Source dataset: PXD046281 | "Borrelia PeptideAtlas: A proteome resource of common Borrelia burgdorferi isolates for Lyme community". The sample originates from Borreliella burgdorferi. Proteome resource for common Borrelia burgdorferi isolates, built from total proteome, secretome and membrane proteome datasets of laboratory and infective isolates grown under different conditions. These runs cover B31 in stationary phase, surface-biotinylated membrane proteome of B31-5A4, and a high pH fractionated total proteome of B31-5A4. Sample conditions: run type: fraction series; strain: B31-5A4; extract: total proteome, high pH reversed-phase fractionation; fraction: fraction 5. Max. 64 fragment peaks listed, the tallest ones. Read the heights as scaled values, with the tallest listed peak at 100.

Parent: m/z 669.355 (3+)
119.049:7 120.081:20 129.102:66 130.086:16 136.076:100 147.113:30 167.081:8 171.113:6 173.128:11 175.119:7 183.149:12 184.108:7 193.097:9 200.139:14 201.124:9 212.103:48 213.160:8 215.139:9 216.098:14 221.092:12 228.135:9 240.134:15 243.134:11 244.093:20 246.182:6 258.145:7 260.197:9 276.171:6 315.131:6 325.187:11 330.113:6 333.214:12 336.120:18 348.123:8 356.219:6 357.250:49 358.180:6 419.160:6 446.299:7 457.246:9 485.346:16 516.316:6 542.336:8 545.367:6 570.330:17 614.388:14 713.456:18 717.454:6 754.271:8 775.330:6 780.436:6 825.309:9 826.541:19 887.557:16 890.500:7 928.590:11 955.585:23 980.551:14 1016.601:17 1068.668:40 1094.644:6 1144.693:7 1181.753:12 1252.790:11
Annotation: 147.11 y1 +K; 260.20 y2 +L; 357.25 y3 +P; 485.35 y4 +K; 614.39 y5 +E; 713.46 y6 +V; 826.54 y7 +L; 955.59 y8 +E; 1068.67 y9 +L; 1181.75 y10 +I; 1252.79 y11 +A; 221.09 b2 +YG; 336.12 b3 +D; 754.27 b7; 825.31 b8 +A; 129.10 y1-H2O; 130.09 y1-NH3; 193.10 a2; 213.16 int(LV); 215.14 int(LE-CO); 240.13 int(EK-H2O); 243.13 int(LE); 244.09 int(GDA); 258.15 int(EK); 315.13 int(GDAA); 330.11 int(AEM(+15.99)-H2O); 348.12 int(AEM(+15.99)); 356.22 int(ILE); 419.16 int(AAEM(+15.99)); 136.08 Imm-Y
Leading candidate: YGDAAEM(+15.99)AILELVEKPLK
Match confidence: secure
Molecular formula: C90H148N20O29S
Theoretical neutral mass: 2005.0442 Da
Bonds covered: 13 of 17
Residues whose order the peaks leave open: Y1-G2, A4-M7